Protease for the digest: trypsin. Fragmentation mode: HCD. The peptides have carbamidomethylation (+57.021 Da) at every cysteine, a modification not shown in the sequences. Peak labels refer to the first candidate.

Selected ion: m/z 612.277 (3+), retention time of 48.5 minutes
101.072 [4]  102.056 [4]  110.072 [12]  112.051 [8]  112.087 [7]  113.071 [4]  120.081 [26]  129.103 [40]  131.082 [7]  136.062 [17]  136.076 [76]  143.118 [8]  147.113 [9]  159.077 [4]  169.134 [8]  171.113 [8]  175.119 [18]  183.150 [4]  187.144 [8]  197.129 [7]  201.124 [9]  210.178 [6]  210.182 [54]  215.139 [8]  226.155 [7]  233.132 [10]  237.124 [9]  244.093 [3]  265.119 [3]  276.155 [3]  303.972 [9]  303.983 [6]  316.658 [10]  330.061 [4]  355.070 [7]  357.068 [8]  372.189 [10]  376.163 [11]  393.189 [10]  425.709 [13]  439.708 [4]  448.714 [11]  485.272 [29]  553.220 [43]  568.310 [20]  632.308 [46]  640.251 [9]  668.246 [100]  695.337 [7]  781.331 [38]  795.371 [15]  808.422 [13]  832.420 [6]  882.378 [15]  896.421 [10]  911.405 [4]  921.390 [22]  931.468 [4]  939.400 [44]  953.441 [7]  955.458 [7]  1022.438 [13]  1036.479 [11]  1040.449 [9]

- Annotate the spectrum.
  175.119 -> y(1), 393.189 -> y(2), 553.220 -> y(3), 668.246 -> y(4), 781.331 -> y(5), 882.378 -> y(6), 939.400 -> y(7), 1040.449 -> y(8), 372.189 -> b(4), 485.272 -> b(5), 632.308 -> b(6), 316.658 -> b(6)++, 795.371 -> b(7), 896.421 -> b(8), 448.714 -> b(8)++, 953.441 -> b(9), 376.163 -> y(2)-NH3, 921.390 -> y(7)-H2O, 1022.438 -> y(8)-H2O, 568.310 -> b(6)-CH4SO, 832.420 -> b(8)-CH4SO, 439.708 -> b(8)-H2O++, 1036.479 -> b(10)-H2O, 131.082 -> internal TG-CO, 159.077 -> internal TG, 187.144 -> internal TL-CO, 197.129 -> internal TL-H2O, 215.139 -> internal TL, 237.124 -> internal YT-CO, 244.093 -> internal GAD, 265.119 -> internal YT, 112.087 -> Imm-R-NH3, 136.076 -> Imm-Y

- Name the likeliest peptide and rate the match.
  KGADIM(ox)YTGTLDCW(diox)R
Est. probability: 0.90
Also possible: none close

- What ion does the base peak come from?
  Assignment for m/z 668.246: y(4), i.e. the last 4 residues (DCWR), charge 1+.